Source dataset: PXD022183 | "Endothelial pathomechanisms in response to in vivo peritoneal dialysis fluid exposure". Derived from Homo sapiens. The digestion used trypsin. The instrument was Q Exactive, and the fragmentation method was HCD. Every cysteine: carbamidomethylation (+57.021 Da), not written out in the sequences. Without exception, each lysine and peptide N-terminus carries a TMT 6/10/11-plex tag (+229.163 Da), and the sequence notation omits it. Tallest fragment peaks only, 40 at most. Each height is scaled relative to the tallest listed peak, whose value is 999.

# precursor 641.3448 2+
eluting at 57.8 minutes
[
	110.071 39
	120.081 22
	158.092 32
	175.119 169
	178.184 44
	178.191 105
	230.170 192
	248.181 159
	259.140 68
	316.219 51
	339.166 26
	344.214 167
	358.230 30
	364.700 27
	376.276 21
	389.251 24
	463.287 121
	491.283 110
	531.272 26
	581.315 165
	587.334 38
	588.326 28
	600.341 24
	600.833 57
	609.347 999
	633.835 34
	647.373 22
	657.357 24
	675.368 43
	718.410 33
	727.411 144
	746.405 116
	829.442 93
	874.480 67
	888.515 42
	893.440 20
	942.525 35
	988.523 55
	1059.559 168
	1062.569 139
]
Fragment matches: imm. F = 120.08 | y1-NH3 = 158.09 | y1 = 175.12 | whole tag = 230.17 | y2-NH3 = 259.14 | a1 = 316.22 | y6-NH3^2 = 339.17 | b1 = 344.21 | y3 = 389.25 | a2 = 463.29 | b2 = 491.28 | prec-CH4SO^2 = 609.35 | a4 = 647.37 | b4-H2O = 657.36 | b4 = 675.37 | a5 = 718.41 | y7-CH4SO = 727.41 | b5 = 746.41 | b6-CH4SO = 829.44 | y8-CH4SO = 874.48 | b6 = 893.44 | b7-CH4SO = 942.53 | b7-H2O = 988.52
Interpretation: NFPSAM[Oxidation]ITR (prob. 99%)
Calculated mass: 1280.6750 Da
Bond coverage: 6 of 8
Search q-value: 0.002
From protein: Succinate-semialdehyde dehydrogenase, mitochondrial (ALDH5A1, P51649)
Protein's organism: Homo sapiens
Specificity: one end was not made by the enzyme